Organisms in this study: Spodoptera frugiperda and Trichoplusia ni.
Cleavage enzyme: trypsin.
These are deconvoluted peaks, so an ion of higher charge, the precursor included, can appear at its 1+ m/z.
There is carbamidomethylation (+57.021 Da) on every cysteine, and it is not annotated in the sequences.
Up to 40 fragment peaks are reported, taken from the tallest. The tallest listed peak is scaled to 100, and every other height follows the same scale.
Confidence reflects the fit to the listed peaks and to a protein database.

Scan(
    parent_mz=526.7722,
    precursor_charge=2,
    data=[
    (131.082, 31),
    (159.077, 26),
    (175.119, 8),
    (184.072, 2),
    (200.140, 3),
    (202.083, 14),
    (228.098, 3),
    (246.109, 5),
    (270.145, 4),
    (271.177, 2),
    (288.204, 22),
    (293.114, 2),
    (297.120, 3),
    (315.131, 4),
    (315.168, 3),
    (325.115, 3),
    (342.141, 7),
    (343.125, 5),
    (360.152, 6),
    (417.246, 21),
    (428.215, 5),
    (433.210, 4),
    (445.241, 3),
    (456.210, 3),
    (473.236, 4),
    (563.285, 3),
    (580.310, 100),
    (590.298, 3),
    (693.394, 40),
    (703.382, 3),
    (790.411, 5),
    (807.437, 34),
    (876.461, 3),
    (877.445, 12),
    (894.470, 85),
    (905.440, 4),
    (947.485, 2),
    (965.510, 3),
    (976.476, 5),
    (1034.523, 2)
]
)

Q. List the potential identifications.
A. SASNIYEIR
Assignment confidence: secure, 99%

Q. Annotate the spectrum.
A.
  131.082 a2
  159.077 b2
  175.119 y1
  184.072 int. SN-H2O
  202.083 int. SN
  228.098 b3-H2O
  246.109 b3
  271.177 y2-NH3
  288.204 y2
  293.114 int. YE
  315.168 int. SNI
  342.141 b4-H2O
  343.125 b4-NH3
  360.152 b4
  417.246 y3
  445.241 a5
  456.210 b5-NH3
  473.236 b5
  563.285 y4-NH3
  580.310 y4
  693.394 y5
  790.411 y6-NH3
  807.437 y6
  876.461 y7-H2O
  877.445 y7-NH3
  894.470 y7
  965.510 y8

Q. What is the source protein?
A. Protein NipSnap (LOC113502831, A0A7E5WI40, Trichoplusia ni), residues 172 to 180.